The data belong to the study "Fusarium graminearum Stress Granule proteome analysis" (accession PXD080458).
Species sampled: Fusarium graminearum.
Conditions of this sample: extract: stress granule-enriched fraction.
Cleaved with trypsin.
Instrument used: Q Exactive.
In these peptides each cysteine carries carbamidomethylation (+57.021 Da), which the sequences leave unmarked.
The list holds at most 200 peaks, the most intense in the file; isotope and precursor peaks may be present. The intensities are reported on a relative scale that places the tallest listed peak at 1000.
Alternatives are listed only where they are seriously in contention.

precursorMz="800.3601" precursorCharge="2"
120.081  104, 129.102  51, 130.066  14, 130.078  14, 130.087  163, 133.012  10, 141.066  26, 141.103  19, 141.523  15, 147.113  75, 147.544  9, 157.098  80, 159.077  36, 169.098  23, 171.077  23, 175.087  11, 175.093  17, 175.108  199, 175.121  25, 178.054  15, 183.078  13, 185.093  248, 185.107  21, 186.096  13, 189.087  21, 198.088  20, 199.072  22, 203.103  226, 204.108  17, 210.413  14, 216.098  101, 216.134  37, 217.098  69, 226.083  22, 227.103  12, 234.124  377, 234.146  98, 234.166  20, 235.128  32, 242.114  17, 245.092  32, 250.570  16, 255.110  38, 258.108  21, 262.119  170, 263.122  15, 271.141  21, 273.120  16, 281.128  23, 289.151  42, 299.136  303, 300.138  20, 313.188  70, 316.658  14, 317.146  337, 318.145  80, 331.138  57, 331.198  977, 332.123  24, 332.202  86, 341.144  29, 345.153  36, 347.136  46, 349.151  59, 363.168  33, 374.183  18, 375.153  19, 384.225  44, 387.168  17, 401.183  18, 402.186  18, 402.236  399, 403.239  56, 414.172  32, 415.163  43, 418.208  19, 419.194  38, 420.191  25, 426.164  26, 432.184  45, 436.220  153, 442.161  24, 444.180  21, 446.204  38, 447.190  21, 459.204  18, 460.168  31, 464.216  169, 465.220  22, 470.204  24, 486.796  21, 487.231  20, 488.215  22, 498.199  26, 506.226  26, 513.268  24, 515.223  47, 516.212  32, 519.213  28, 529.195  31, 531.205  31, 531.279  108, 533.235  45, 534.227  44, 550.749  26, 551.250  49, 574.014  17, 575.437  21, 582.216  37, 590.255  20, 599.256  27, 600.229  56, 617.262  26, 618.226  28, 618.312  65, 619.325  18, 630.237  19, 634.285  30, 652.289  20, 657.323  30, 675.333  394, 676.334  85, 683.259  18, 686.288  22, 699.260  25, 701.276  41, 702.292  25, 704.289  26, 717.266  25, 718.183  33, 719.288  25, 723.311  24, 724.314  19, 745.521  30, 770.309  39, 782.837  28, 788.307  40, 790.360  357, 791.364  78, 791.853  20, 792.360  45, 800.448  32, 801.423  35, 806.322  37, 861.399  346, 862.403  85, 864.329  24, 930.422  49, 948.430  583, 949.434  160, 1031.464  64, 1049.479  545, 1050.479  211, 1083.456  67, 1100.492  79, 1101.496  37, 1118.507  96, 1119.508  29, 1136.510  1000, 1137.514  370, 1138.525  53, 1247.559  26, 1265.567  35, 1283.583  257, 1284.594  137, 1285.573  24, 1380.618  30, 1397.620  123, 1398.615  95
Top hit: TTNFSTSADGSEAPSK (very strong, 99%)
Mods: none
Molecular formula: C65H102N18O29
Theoretical neutral mass: 1598.7060 Da
Mass error: -0.2 ppm
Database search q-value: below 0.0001
Neutral mass: 1598.706 Da
Residues whose order the peaks leave open: none
Interpreted peaks:
120.081  F immonium
129.102  y1-H2O
130.087  y1-NH3
141.066  internal SA-H2O
141.103  internal AP-CO
147.113  y1
159.077  internal SA
169.098  internal AP
171.077  internal ST-H2O
175.108  a2
185.093  b2-H2O
186.096  b2-H2O M+1
189.087  internal ST
198.088  internal TN-H2O
203.103  b2
204.108  b2 M+1
216.098  internal TN
216.134  y2-H2O
234.124  internal NF-CO
234.146  y2
235.128  internal NF-CO M+1
262.119  internal NF
263.122  internal NF M+1
289.151  a3
299.136  b3-H2O
300.138  b3-H2O M+1
313.188  y3-H2O
317.146  b3
331.198  y3
332.202  y3 M+1
349.151  internal NFS
363.168  internal TNF
375.153  internal TSAD
384.225  y4-H2O
387.168  y8-NH3 2+
402.236  y4
403.239  y4 M+1
436.220  a4
446.204  b4-H2O
447.190  b4-NH3
464.216  b4
465.220  b4 M+1
513.268  y5-H2O
531.279  y5
533.235  b5-H2O
534.227  b5-NH3
551.250  b5
618.312  y6
634.285  b6-H2O
657.323  y7-H2O
675.333  y7
676.334  y7 M+1
790.360  y8
791.364  y8 M+1
791.853  p-NH3 2+
792.360  y8 M+2
861.399  y9
862.403  y9 M+1
930.422  y10-H2O
948.430  y10
949.434  y10 M+1
1031.464  y11-H2O
1049.479  y11
1050.479  y11 M+1
1118.507  y12-H2O
1119.508  y12-H2O M+1
1136.510  y12
1137.514  y12 M+1
1138.525  y12 M+2
1265.567  y13-H2O
1283.583  y13
1284.594  y13 M+1
1397.620  y14
1398.615  y14 M+1